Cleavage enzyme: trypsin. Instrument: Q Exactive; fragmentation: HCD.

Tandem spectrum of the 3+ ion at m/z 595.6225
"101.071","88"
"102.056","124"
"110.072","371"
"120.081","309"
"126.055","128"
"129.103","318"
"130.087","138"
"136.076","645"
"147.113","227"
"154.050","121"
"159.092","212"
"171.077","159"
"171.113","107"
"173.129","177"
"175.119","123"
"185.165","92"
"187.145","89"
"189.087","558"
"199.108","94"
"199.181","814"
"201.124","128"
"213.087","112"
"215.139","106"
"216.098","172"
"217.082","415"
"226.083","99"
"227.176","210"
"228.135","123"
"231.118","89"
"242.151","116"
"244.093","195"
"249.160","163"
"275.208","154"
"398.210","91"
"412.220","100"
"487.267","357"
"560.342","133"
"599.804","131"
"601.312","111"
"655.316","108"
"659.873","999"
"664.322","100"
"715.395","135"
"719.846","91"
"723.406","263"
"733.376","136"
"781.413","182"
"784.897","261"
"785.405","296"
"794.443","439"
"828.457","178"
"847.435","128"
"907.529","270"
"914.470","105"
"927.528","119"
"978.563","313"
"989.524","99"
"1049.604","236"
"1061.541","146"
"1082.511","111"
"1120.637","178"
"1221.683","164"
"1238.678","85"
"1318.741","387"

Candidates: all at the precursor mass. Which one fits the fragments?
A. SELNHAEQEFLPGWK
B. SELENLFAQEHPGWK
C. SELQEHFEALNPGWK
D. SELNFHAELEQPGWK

Pick C, SELQEHFEALNPGWK. The counts of b and y ions that match are 4 for A, 4 for B, 9 for C and 4 for D.

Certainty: confident
Marked peaks: y1 (147.113); y4 (487.267); y5 (601.312); y8 (914.470); y9 (1061.541); y10²⁺ (599.804); y11²⁺ (664.322); y13²⁺ (784.897); b2 (217.082); y1-H2O (129.103); y1-NH3 (130.087); y11-H2O²⁺ (655.316); y12-NH3²⁺ (719.846); a2 (189.087); immonium Q (101.071); immonium E (102.056); immonium H (110.072); immonium F (120.081); immonium W (159.092); y13²⁺+i (785.405)